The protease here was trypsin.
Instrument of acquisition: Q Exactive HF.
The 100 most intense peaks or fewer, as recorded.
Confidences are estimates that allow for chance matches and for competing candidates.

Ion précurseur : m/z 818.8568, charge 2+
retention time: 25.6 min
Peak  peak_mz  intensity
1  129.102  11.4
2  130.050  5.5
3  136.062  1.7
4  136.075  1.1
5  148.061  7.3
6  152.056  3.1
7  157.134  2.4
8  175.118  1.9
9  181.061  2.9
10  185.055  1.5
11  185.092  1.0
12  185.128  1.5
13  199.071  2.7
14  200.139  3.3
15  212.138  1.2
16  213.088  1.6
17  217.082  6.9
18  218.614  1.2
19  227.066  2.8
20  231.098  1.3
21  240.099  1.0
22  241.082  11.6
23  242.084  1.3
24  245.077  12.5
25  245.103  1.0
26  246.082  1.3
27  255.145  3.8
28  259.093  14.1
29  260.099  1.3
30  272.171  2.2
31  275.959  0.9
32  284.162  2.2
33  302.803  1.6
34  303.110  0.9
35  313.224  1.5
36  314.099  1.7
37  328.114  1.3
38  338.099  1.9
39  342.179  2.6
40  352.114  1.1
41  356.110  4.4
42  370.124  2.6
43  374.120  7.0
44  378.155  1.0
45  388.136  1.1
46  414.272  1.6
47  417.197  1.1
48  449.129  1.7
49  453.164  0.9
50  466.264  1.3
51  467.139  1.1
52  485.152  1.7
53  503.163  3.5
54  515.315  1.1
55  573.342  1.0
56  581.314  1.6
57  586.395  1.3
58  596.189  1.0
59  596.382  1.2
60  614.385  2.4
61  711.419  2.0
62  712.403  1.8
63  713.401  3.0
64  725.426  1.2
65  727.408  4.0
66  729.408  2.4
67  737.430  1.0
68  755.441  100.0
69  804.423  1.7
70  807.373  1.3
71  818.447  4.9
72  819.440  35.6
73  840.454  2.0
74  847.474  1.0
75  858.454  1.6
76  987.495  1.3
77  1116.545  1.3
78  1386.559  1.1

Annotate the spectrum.
130.050 y1-H2O
148.061 y1
157.134 a2
185.128 b2
259.093 y2-H2O
260.099 y2-H2O 13C
313.224 b3
370.124 internal EEE-H2O
374.120 y3-H2O
388.136 internal EEE
414.272 b4
417.197 internal TTVD
503.163 y4-H2O
515.315 b5
586.395 a6
596.382 b6-H2O
614.385 b6
729.408 b7
840.454 b8-H2O
858.454 b8
987.495 b9
1116.545 b10

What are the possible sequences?
IAKTTVDEEEEDEE, very high, 99%

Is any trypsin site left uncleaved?
Missed cleavage count: 1; located after K3.